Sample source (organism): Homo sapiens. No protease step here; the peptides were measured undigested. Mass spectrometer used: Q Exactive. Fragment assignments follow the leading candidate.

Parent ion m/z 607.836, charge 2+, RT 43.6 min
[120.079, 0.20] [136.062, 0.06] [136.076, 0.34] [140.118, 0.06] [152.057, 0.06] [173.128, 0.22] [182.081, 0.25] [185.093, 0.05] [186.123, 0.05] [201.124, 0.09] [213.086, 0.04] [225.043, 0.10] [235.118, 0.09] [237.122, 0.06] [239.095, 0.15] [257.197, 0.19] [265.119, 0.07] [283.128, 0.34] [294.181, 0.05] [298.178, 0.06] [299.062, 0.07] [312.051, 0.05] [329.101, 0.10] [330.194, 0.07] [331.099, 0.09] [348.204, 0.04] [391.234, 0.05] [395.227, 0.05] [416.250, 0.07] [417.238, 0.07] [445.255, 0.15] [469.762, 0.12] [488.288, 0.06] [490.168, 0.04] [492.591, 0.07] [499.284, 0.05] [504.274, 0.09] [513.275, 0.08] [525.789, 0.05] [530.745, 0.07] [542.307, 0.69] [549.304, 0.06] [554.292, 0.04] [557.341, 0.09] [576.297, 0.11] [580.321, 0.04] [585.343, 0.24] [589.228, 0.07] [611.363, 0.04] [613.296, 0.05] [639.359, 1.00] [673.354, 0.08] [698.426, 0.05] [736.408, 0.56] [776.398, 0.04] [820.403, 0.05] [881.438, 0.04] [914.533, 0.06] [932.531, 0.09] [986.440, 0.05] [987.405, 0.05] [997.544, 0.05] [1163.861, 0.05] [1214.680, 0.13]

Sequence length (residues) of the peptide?
11 residues in total.

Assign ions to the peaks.
136.076,immonium Y
173.128,internal VT-CO
182.081,y1
201.124,internal VT
235.118,b2
265.119,y2-H2O
283.128,y2
294.181,internal PPV
298.178,internal PVT
330.194,b3-H2O
348.204,b3
391.234,internal PPPV
395.227,internal PPVT
417.238,b8^2
445.255,b4
488.288,internal PPPPV
542.307,b5
576.297,y5
611.363,a6
639.359,b6
673.354,y6
736.408,b7
932.531,b9

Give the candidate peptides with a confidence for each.
1. HPLPPPPPVTY (confidence 0.99)

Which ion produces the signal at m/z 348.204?
You are looking at b3 at m/z 348.204, which corresponds to the first 3 residues (HPL), charge 1+.

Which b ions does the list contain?
b2, b3, b4, b5, b6, b7, b8 and b9.

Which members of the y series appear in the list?
y1, y2, y5 and y6.